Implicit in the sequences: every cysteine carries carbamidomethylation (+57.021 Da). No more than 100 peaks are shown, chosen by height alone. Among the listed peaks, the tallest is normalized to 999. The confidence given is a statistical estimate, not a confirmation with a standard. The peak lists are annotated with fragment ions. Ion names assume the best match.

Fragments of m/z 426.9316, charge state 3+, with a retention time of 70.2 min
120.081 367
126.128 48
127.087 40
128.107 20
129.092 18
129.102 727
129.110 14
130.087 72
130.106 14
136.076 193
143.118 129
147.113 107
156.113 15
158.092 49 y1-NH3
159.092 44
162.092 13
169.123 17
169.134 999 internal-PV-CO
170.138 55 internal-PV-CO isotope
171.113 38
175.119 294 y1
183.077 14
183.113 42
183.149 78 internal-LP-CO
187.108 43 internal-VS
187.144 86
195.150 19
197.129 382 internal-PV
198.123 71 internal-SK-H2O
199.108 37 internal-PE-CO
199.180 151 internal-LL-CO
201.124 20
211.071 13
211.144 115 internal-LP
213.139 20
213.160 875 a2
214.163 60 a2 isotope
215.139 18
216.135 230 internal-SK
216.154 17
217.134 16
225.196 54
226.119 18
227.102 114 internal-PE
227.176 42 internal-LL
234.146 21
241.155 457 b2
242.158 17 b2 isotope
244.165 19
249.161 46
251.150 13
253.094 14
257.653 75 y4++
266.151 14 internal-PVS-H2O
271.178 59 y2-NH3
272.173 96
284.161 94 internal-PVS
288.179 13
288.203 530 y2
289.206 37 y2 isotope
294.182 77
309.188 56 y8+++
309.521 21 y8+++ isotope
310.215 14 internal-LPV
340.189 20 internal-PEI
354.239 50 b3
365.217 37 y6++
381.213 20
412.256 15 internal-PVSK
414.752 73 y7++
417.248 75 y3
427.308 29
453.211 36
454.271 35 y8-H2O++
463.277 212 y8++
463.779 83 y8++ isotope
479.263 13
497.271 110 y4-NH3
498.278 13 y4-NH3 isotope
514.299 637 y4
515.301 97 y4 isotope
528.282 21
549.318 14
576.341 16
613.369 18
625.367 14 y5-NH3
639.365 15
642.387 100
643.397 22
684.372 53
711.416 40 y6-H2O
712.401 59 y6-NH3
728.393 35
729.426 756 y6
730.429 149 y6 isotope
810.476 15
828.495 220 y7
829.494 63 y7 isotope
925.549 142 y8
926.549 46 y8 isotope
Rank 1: [+26.0157]-TLLPVSKPEIR
Certainty: probable
Modified residues: an acetaldehyde adduct on the N-terminus
Bonds covered: 8 of 10
Neutral mass: 1277.773 Da
Order not shown by the fragments: T1-L2, S6-K7

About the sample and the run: For digestion, trypsin was used. How were the spectra acquired? On Q Exactive, using HCD.